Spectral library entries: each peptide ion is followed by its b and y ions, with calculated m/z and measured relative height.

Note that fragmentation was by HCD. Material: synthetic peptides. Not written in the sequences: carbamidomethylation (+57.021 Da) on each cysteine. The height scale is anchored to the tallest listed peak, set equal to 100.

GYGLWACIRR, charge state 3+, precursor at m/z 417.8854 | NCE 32
mz = 175.12 | i = 21 | ann = y(1)+
mz = 221.09 | i = 10 | ann = b(2)+
mz = 278.11 | i = 8 | ann = b(3)+
mz = 302.67 | i = 2 | ann = y(4)++
mz = 331.22 | i = 1 | ann = y(2)+
mz = 338.19 | i = 9 | ann = y(5)++
mz = 431.23 | i = 41 | ann = y(6)++
mz = 444.30 | i = 1 | ann = y(3)+
mz = 487.77 | i = 11 | ann = y(7)++
mz = 516.28 | i = 100 | ann = y(8)++
mz = 604.33 | i = 3 | ann = y(4)+
mz = 675.37 | i = 4 | ann = y(5)+
mz = 861.45 | i = 1 | ann = y(6)+

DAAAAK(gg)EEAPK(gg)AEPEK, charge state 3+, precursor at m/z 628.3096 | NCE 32
mz = 147.11 | i = 11 | ann = y(1)+
mz = 187.07 | i = 100 | ann = b(2)+
mz = 258.11 | i = 65 | ann = b(3)+
mz = 276.16 | i = 4 | ann = y(2)+
mz = 329.15 | i = 20 | ann = b(4)+
mz = 373.21 | i = 59 | ann = y(3)+
mz = 400.18 | i = 7 | ann = b(5)+
mz = 456.74 | i = 86 | ann = y(7)++
mz = 492.26 | i = 12 | ann = y(8)++
mz = 502.25 | i = 11 | ann = y(4)+
mz = 556.78 | i = 1 | ann = y(9)++
mz = 573.29 | i = 26 | ann = y(5)+
mz = 621.30 | i = 2 | ann = y(10)++
mz = 642.32 | i = 3 | ann = b(6)+
mz = 742.37 | i = 33 | ann = y(11)++
mz = 771.36 | i = 2 | ann = b(7)+
mz = 777.89 | i = 32 | ann = y(12)++
mz = 813.41 | i = 23 | ann = y(13)++
mz = 815.43 | i = 9 | ann = y(6)+
mz = 848.93 | i = 16 | ann = y(14)++
mz = 900.41 | i = 3 | ann = b(8)+
mz = 912.48 | i = 67 | ann = y(7)+
mz = 971.44 | i = 4 | ann = b(9)+
mz = 983.52 | i = 24 | ann = y(8)+
mz = 1112.56 | i = 21 | ann = y(9)+
mz = 1241.60 | i = 25 | ann = y(10)+

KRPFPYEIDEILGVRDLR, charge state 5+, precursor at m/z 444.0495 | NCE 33
mz = 175.12 | i = 17 | ann = y(1)+
mz = 265.17 | i = 1 | ann = b(4)++
mz = 276.84 | i = 1 | ann = y(7)+++
mz = 285.20 | i = 5 | ann = b(2)+
mz = 288.20 | i = 100 | ann = y(2)+
mz = 313.69 | i = 9 | ann = b(5)++
mz = 329.70 | i = 2 | ann = y(5)++
mz = 358.21 | i = 39 | ann = y(6)++
mz = 395.22 | i = 16 | ann = b(6)++
mz = 403.23 | i = 2 | ann = y(3)+
mz = 414.76 | i = 68 | ann = y(7)++
mz = 459.75 | i = 28 | ann = b(7)++
mz = 471.30 | i = 23 | ann = y(8)++
mz = 516.29 | i = 5 | ann = b(8)++
mz = 529.32 | i = 10 | ann = b(4)+
mz = 535.82 | i = 17 | ann = y(9)++
mz = 559.33 | i = 3 | ann = y(4)+
mz = 573.80 | i = 12 | ann = b(9)++
mz = 593.33 | i = 20 | ann = y(10)++
mz = 638.32 | i = 5 | ann = b(10)++
mz = 649.88 | i = 2 | ann = y(11)++
mz = 789.44 | i = 4 | ann = b(6)+
mz = 918.48 | i = 6 | ann = b(7)+

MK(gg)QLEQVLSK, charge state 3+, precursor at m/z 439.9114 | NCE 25
mz = 147.11 | i = 18 | ann = y(1)+
mz = 223.65 | i = 3 | ann = y(4)++
mz = 234.14 | i = 51 | ann = y(2)+
mz = 251.63 | i = 8 | ann = b(3)++
mz = 287.68 | i = 7 | ann = y(5)++
mz = 308.17 | i = 9 | ann = b(4)++
mz = 347.23 | i = 69 | ann = y(3)+
mz = 352.20 | i = 3 | ann = y(6)++
mz = 372.69 | i = 21 | ann = b(5)++
mz = 374.19 | i = 14 | ann = b(2)+
mz = 436.72 | i = 13 | ann = b(6)++
mz = 446.30 | i = 65 | ann = y(4)+
mz = 502.24 | i = 48 | ann = b(3)+
mz = 574.36 | i = 100 | ann = y(5)+
mz = 593.84 | i = 16 | ann = y(9)++
mz = 615.33 | i = 56 | ann = b(4)+
mz = 703.40 | i = 39 | ann = y(6)+
mz = 744.37 | i = 27 | ann = b(5)+
mz = 816.48 | i = 8 | ann = y(7)+
mz = 872.43 | i = 19 | ann = b(6)+
mz = 944.54 | i = 5 | ann = y(8)+
mz = 971.50 | i = 3 | ann = b(7)+

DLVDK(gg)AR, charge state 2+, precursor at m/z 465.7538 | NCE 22
mz = 175.12 | i = 7 | ann = y(1)+
mz = 229.12 | i = 76 | ann = b(2)+
mz = 246.16 | i = 10 | ann = y(2)+
mz = 328.19 | i = 20 | ann = b(3)+
mz = 351.70 | i = 52 | ann = y(5)++
mz = 408.24 | i = 9 | ann = y(6)++
mz = 443.21 | i = 3 | ann = b(4)+
mz = 488.29 | i = 14 | ann = y(3)+
mz = 603.32 | i = 100 | ann = y(4)+
mz = 685.35 | i = 4 | ann = b(5)+
mz = 702.39 | i = 95 | ann = y(5)+
mz = 756.39 | i = 3 | ann = b(6)+